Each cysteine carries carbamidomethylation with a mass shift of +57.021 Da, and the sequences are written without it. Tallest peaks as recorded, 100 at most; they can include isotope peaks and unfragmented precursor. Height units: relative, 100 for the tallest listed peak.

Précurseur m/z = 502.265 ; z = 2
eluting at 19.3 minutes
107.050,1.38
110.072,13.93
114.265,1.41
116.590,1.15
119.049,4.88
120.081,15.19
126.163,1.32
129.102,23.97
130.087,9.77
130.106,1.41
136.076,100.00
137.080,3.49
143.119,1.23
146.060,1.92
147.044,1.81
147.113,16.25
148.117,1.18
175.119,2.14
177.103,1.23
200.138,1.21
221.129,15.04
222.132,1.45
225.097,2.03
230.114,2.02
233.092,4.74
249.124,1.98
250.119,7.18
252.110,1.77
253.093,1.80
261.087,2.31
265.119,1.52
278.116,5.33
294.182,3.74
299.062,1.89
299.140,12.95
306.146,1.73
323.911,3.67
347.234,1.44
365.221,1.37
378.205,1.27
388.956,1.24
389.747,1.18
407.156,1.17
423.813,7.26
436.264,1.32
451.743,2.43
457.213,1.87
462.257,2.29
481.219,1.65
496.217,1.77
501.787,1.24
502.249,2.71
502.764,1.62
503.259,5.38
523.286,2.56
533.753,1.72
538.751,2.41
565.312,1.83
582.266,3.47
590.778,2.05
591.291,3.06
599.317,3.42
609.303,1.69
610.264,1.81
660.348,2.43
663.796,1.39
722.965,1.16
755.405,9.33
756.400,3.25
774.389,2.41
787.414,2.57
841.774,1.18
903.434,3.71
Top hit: TFGVHDSIK (0.99)
Modified residues: none
Molecular formula: C45H70N12O14
Calculated monoisotopic mass: 1002.5134 Da
Backbone bonds with an ion: 7 of 8
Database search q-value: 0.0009
Measured neutral mass: 1002.515 Da
Order taken from the database: S7-I8
Ions assigned: 110.072 = imm H; 120.081 = imm F; 129.102 = y1-H2O+; 130.087 = y1-NH3+; 130.106 = y1-H2O+ iso1; 147.113 = y1+; 148.117 = y1+ iso1; 221.129 = a2+; 222.132 = a2+ iso1; 249.124 = b2+; 306.146 = b3+; 347.234 = y3+; 378.205 = y7++; 451.743 = y8++; 462.257 = y4+; 599.317 = y5+; 755.405 = y7+

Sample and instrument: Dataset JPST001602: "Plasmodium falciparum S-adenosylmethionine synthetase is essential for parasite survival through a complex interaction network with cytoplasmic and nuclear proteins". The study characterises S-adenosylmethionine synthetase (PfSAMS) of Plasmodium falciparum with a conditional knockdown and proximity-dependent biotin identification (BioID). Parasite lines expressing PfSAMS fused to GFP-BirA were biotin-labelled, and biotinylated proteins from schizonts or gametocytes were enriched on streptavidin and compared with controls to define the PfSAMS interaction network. Sample details: organism: Plasmodium falciparum; strain: NF54; extract: streptavidin pull-down of biotinylated proteins; method: nanoLC-MS/MS Orbitrap Exploris 480 DDA positive mode. Cleaved with trypsin. The fragmentation method was HCD.